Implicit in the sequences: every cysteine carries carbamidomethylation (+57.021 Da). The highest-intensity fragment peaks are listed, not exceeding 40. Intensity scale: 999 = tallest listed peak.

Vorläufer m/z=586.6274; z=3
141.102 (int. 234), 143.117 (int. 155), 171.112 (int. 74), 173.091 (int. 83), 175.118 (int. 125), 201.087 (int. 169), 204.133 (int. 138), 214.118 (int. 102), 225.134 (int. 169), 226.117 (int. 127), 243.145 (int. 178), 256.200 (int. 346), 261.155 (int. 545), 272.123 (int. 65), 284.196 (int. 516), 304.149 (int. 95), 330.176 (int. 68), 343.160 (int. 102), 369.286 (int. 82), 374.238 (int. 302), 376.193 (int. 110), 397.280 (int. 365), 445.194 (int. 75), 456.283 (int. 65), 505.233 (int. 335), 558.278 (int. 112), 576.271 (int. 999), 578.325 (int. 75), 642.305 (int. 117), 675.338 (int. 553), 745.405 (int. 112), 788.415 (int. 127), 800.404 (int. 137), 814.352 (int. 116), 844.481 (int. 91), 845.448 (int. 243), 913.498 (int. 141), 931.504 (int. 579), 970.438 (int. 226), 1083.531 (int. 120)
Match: AEAAEK[Acetyl]GDVGLVAENSR (0.75) or [Acetyl]-AEAAEKGDVGLVAENSR (0.20)
Positional isomers that this scan does not fully resolve.
Source protein: DNA ligase 1 (LIG1, P18858)
Location: 371-387
Observed mass: 1756.860 Da
Identified fragments (best match): {"y1": 175.12, "y3": 376.19, "y4": 505.23, "y5": 576.27, "y6": 675.34, "y7": 788.42, "y8": 845.45, "b2": 201.09, "b3": 272.12, "b4": 343.16, "b6": 642.31, "b8": 814.35, "b10": 970.44, "b11": 1083.53, "a2": 173.09, "int GL": 171.11, "int LVA": 284.20, "imm. K(ac)": 143.12}

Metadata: The sample was taken from Homo sapiens. Conditions of this sample: run type: fraction series; strain: Jurkat; material: cell lysate; extract: ubiquitinated peptides (COFRADIC enrichment); method: Q Exactive. The proteins had been digested by trypsin. Method used for fragmentation: HCD.